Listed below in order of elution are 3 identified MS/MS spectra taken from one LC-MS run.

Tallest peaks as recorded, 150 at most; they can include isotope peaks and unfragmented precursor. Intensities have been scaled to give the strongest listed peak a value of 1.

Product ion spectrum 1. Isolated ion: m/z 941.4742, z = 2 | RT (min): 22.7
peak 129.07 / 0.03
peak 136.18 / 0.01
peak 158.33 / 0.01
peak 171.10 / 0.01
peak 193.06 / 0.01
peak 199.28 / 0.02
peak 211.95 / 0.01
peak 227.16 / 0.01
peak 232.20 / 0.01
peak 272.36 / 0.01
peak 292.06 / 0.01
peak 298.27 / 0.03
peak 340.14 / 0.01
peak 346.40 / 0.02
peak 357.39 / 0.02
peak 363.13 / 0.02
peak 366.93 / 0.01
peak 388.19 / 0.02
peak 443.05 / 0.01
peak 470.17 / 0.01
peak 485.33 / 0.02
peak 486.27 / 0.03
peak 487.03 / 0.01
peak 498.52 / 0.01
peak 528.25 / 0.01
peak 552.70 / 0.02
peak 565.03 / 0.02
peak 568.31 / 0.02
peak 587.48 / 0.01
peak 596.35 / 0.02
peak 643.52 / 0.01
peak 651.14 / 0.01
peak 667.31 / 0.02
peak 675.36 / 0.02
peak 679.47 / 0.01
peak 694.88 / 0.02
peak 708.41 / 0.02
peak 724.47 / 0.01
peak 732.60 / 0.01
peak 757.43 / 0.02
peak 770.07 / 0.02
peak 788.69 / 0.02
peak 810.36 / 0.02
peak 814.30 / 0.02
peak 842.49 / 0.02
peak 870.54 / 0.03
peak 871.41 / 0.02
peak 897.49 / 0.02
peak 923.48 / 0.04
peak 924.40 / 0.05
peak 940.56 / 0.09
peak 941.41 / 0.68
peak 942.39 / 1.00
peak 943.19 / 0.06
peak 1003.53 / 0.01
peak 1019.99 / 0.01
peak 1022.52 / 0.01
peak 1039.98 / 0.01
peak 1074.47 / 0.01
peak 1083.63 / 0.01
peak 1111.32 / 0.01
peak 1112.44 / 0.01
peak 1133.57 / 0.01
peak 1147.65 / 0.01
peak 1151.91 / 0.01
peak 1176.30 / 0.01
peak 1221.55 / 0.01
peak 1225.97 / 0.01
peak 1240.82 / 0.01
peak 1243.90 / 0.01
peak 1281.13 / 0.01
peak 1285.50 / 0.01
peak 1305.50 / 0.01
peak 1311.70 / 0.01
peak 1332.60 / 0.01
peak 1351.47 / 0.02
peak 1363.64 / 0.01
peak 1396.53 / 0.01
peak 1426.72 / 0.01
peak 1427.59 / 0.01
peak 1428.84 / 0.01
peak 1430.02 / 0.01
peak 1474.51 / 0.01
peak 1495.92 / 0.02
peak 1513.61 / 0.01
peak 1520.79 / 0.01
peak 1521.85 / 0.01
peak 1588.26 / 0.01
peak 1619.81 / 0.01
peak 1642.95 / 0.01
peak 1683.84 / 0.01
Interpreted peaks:
486.27 → y4
924.40 → y7
1426.72 → y11
1513.61 → y12
757.43 → y12²⁺
1683.84 → y14
842.49 → y14²⁺
199.28 → b2
298.27 → b3
708.41 → b7
1396.53 → b12
129.07 → y1-H2O
171.10 → a2
136.18 → Y immonium
Suggested sequence: VVVASHDSYM[Oxidation]YKPELK (90%)
Calculated monoisotopic mass: 1880.9342 Da
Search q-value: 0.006

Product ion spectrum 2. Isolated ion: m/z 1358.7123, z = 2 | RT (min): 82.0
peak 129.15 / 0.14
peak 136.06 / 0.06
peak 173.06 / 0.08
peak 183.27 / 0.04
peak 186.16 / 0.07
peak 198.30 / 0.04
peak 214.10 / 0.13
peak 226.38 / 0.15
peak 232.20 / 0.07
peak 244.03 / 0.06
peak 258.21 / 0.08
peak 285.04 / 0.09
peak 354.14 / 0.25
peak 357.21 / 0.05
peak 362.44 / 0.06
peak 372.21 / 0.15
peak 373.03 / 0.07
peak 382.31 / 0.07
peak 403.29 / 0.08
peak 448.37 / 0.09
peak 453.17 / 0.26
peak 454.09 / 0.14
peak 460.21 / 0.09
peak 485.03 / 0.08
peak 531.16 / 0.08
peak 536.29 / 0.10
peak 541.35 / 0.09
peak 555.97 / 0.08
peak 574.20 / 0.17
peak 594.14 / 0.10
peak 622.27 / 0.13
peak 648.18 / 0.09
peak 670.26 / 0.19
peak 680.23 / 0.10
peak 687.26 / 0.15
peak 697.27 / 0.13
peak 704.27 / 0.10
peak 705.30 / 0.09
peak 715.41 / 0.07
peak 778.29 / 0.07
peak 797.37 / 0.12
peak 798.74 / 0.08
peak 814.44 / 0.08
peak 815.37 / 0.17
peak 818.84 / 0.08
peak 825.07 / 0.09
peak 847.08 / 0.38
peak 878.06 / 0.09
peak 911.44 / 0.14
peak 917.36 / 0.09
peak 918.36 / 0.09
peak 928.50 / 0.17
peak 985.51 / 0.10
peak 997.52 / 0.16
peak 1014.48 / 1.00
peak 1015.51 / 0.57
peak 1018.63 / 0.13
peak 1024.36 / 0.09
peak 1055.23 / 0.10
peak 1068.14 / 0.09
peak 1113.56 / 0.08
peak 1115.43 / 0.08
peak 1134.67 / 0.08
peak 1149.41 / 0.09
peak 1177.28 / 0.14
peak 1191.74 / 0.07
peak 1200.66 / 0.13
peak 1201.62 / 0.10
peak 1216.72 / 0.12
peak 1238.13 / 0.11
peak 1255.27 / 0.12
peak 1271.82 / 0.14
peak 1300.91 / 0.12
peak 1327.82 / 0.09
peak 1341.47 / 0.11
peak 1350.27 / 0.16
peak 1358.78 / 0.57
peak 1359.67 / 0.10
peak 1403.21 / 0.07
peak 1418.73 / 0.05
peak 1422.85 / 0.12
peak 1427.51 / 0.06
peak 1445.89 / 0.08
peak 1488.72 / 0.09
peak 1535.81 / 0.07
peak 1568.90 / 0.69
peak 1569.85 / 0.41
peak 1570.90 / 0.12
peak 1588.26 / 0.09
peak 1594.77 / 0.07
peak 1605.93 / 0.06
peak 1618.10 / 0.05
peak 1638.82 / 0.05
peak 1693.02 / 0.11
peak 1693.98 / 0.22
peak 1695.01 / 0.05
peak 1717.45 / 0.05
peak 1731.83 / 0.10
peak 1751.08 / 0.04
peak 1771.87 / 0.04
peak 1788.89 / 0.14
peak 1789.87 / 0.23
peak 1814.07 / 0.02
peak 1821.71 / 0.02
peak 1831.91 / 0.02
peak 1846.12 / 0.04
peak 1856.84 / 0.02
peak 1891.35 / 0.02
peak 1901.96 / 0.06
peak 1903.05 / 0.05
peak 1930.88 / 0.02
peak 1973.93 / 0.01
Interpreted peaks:
917.36 → y8
1014.48 → y9
1113.56 → y10
1200.66 → y11
1568.90 → y15
1731.83 → y16
1788.89 → y17
1901.96 → y18
1216.72 → y23²⁺
214.10 → b2
285.04 → b3
372.21 → b4
574.20 → b6
687.26 → b7
815.37 → b8
928.50 → b9
985.51 → b10
1445.89 → b14
129.15 → y1-H2O
997.52 → y9-NH3
354.14 → b4-H2O
453.17 → b5-H2O
670.26 → b7-NH3
797.37 → b8-H2O
911.44 → b9-NH3
186.16 → a2
1488.72 → a15
136.06 → Y immonium
1015.51 → y9 M+1
1201.62 → y11 M+1
1569.85 → y15 M+1
1903.05 → y18 M+1
Suggested sequence: NVASVCLQIGYPTVASVPHSVINGYK (99%)
Calculated monoisotopic mass: 2715.4054 Da
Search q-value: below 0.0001

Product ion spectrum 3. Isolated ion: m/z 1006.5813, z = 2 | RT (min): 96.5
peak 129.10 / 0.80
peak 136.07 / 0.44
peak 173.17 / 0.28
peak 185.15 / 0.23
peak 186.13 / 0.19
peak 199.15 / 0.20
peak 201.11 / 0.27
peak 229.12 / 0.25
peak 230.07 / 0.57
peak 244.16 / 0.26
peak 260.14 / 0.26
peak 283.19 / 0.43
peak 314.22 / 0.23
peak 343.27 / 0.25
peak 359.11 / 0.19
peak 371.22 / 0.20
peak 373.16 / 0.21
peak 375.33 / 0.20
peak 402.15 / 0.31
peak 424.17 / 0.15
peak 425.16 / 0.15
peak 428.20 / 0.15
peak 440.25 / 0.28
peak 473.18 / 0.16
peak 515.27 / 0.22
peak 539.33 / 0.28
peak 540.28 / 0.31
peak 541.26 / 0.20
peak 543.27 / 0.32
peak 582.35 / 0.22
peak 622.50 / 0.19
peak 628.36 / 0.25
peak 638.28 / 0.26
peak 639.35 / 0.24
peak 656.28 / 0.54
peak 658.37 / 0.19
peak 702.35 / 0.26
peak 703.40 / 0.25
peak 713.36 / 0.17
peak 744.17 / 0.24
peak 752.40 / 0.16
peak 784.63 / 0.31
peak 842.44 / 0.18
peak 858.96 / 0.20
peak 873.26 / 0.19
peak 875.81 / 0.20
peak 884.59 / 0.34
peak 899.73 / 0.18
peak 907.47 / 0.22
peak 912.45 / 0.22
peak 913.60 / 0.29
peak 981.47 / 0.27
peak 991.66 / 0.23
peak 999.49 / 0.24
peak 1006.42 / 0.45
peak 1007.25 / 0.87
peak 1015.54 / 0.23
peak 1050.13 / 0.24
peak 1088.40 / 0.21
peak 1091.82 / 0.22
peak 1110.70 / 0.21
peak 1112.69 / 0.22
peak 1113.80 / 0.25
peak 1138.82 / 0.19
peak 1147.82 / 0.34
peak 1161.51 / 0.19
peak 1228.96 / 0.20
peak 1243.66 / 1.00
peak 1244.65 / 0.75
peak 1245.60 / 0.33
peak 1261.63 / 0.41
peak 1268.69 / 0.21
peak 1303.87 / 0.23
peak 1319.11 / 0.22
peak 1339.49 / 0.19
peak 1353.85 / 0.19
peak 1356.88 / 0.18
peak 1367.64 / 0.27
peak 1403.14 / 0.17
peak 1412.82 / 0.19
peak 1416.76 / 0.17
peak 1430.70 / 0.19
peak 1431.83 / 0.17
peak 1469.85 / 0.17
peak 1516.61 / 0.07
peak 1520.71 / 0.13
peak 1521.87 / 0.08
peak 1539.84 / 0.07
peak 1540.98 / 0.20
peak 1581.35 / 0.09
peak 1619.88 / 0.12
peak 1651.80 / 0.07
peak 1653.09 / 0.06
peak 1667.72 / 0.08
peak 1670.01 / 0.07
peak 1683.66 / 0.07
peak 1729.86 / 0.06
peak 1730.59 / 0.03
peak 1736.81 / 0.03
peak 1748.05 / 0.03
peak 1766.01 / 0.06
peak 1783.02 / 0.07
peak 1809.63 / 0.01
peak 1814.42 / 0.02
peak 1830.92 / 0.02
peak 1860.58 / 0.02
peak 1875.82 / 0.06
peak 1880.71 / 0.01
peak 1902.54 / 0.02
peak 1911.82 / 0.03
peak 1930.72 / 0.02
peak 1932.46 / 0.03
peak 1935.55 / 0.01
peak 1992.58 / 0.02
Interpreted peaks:
582.35 → y5
1243.66 → y11
622.50 → y11²⁺
1356.88 → y12
1469.85 → y13
1540.98 → y14
1670.01 → y15
1783.02 → y16
230.07 → b2
343.27 → b3
543.27 → b5
656.28 → b6
1430.70 → b13
784.63 → b14²⁺
884.59 → b16²⁺
314.22 → y3-H2O
1651.80 → y15-H2O
1766.01 → y16-NH3
638.28 → b6-H2O
752.40 → b7-NH3
1412.82 → b13-H2O
515.27 → a5
628.36 → a6
1539.84 → a14
1244.65 → y11 M+1
1431.83 → b13 M+1
Suggested sequence: TQLEALLPHVNTIHLSLI (99%)
Calculated monoisotopic mass: 2011.1466 Da
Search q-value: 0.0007

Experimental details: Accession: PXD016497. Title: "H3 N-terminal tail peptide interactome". This one is from Xenopus laevis. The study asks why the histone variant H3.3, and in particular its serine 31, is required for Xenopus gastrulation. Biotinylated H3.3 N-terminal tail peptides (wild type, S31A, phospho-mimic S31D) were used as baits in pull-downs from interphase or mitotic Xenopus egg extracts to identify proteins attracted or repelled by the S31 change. Experimental condition: material: egg extract; extract: biotinylated H3.3 N-terminal tail peptide pull-down, streptavidin beads. Digestion enzyme: trypsin. Instrument and fragmentation method: Orbitrap Fusion, HCD. Fragment m/z values are accurate only to about 0.5.